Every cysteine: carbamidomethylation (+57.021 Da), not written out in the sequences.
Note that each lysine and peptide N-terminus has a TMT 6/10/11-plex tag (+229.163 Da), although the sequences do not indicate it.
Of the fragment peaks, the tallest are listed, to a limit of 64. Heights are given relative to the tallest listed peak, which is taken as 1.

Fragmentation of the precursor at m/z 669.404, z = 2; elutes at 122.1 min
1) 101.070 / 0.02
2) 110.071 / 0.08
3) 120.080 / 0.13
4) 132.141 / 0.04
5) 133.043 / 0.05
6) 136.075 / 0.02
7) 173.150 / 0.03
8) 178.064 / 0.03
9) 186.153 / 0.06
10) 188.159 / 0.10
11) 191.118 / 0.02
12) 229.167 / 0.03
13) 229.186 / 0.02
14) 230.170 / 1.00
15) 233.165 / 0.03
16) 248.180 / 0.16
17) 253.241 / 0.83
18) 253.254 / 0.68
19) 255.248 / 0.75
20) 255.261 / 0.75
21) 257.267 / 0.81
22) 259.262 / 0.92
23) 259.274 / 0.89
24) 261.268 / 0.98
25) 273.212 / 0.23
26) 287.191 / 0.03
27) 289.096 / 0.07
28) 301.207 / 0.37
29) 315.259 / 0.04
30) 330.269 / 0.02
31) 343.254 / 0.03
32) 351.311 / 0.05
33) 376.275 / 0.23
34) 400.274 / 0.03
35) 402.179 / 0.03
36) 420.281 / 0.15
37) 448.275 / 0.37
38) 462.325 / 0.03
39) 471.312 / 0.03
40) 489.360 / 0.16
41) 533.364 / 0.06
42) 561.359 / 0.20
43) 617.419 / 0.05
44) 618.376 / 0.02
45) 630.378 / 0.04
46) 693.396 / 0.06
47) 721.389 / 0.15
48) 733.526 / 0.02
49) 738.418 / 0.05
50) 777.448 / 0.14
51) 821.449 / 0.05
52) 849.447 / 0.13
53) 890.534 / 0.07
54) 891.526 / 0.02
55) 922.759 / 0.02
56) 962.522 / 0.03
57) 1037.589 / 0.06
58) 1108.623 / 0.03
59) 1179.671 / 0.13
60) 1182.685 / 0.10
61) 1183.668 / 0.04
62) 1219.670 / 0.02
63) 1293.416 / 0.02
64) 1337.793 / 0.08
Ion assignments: 101.07 -> imm Q, 120.08 -> imm F, 133.04 -> imm C(cam), 230.17 -> cleaved tag, 273.21 -> a1, 301.21 -> b1, 376.28 -> y1, 402.18 -> int. LCQ, 420.28 -> a2, 448.28 -> b2, 489.36 -> y2, 533.36 -> a3, 561.36 -> b3, 617.42 -> y3, 693.40 -> a4, 721.39 -> b4, 777.45 -> y4, 821.45 -> a5, 849.45 -> b5, 890.53 -> y5, 1337.79 -> p
Sequence: AFLCQLK [firm, 99%]
Elemental formula: C56[13C]8H106N12[15N]2O14S
Cleavages seen: 6 of 6
Protein: Small ribosomal subunit protein mS29 (MGAL_10B026327, A0A8B6FYB5)
Residues: 199-205
Observed mass: 1336.793 Da
Order not fixed by the main ion series: none

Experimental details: Origin (species): Mytilus galloprovincialis. Recorded for this sample: material: oocytes; multiplexed conditions: seawater control, DMSO 1.5 M, ethylene glycol 1.5 M, each cryoprotectant with flash freezing or monitored slow freezing; fraction: 8. The proteins underwent trypsin digestion. Measured on LTQ Orbitrap Elite.